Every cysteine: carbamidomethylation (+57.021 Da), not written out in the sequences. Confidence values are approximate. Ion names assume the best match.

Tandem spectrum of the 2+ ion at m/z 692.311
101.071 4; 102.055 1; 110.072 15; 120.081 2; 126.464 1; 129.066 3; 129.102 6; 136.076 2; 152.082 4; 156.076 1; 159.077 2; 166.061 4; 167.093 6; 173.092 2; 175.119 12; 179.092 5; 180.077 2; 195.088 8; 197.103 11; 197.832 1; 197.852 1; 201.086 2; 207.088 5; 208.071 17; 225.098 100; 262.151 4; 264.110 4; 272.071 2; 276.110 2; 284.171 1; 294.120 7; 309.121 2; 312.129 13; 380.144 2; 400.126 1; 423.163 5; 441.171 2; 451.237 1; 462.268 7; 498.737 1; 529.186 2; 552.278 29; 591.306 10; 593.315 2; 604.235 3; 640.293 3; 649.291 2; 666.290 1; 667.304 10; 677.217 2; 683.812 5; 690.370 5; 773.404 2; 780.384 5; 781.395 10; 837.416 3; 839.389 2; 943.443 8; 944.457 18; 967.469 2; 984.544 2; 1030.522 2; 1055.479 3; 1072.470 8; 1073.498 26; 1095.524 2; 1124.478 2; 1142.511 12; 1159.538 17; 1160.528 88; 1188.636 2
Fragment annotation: y1 = 175.119, y3 = 451.237, y4 = 552.278, y5 = 667.304, y6 = 780.384, y7 = 943.443, y9 = 1159.538, b2 = 225.098, b3 = 312.129, b4 = 441.171, b5 = 604.235, y5-H2O = 649.291, y8-NH3 = 1055.479, y9-NH3 = 1142.511, y10-NH3²⁺ = 640.293, b2-H2O = 207.088, b3-H2O = 294.120, b4-H2O = 423.163, a2 = 197.103, precursor-NH3²⁺ = 683.812, internal-SEY = 380.144, immonium E = 102.055, immonium H = 110.072, immonium F = 120.081, immonium Y = 136.076
Interpretation: SHSEYIDTFER
Reliability: almost certain, 99%
Mods: none
Formula: C60H86N16O22
Theoretical neutral mass: 1382.6103 Da
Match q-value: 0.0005
Protein: Phosphopantothenate-cysteine ligase (SMACR_05243, A0A8S8ZTD0)
Protein positions: 405-415
Observed mass: 1382.607 Da
Order not fixed by the main ion series: S1-H2, F9-E10

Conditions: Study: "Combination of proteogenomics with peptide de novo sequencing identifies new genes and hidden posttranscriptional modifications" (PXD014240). Sample source (organism): Sordaria macrospora. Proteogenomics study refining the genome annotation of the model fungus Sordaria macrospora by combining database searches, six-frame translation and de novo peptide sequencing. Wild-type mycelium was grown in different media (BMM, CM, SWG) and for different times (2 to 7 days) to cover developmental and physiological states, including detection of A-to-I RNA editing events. Sample details: strain: R19027 (wild type); genotype: wild type; genome: PRJNA391581; material: mycelium; time: 7 days; medium: BMM liquid medium; method: trypsin digestion, pH 8. The protease used was trypsin.